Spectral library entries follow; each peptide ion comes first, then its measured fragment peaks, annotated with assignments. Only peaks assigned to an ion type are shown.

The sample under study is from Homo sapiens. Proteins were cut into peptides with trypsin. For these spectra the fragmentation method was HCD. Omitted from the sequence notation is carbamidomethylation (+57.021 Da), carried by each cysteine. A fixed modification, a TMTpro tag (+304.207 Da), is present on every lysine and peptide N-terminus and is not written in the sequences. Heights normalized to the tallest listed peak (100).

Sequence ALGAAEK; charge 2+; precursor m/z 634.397
305.21,"100" cleaved tag
451.32,"94" y1
376.25,"93" b1
489.33,"49" b2
779.46,"39" y5
892.54,"38" y6
580.36,"36" y2
617.39,"36" b4
817.47,"33" b6
348.26,"28" a1
651.40,"26" y3
688.43,"24" b5
461.34,"16" a2
625.39,"13" precursor-H2O 2+
789.48,"12" a6
761.45,"10" y5-H2O
Confidence: confident

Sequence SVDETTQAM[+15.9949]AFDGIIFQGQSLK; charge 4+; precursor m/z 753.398
120.08,"100" immonium F
451.32,"99" y1
651.43,"65" y3
735.38,"53" b4
606.34,"52" b3
564.40,"46" y2
836.51,"46" y5
836.43,"42" b5
1065.53,"26" b7
937.48,"24" b6
276.13,"21" FQ internal
818.42,"20" b5-H2O
491.31,"19" b2
219.08,"19" AM[+15.9949] internal
919.47,"19" b6-H2O
1136.57,"16" b8
392.25,"14" b1
186.09,"13" QG internal
230.11,"13" TQ internal
1111.64,"10" y7
320.12,"10" FDG internal
1047.52,"9" b7-H2O
779.49,"9" y4
290.12,"8" AM[+15.9949]A internal
964.57,"8" y6
947.55,"8" y6-NH3
286.14,"7" DGI internal
305.21,"7" cleaved tag
333.15,"7" FQG internal
1283.60,"7" b9
191.08,"7" AM[+15.9949]-CO internal
391.16,"6" AFDG internal
381.25,"5" y4-H2O 2+
707.39,"5" a4
819.48,"5" y5-NH3
481.17,"5" M[+15.9949]AFD internal
818.50,"5" y5-H2O
1224.72,"5" y8
Confidence: confident

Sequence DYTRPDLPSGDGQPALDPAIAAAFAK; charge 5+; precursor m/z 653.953
451.32,"100" y1
854.42,"96" b13 2+ 13C
120.08,"93" immonium F
522.36,"90" y2
853.92,"64" b13 2+
526.77,"64" b6 2+
669.42,"60" y3
397.21,"48" PALD internal
169.10,"46" PA internal
761.38,"45" b11 2+
790.39,"32" b12 2+ 13C
675.35,"27" b9 2+
565.30,"26" b2-H2O
740.46,"22" y4
141.10,"21" PA-CO internal
282.18,"20" PAL internal
789.89,"18" b12 2+
284.12,"18" DPA internal
305.21,"16" cleaved tag
703.86,"16" b10 2+
1052.02,"15" b17 2+
882.53,"14" y6
145.06,"13" SG internal
811.50,"13" y5
845.41,"12" b13-NH3 2+
353.22,"12" PAIA internal
136.08,"11" immonium Y
213.09,"10" PD internal
424.25,"9" PAIAA internal
937.96,"9" b15 2+
Confidence: confident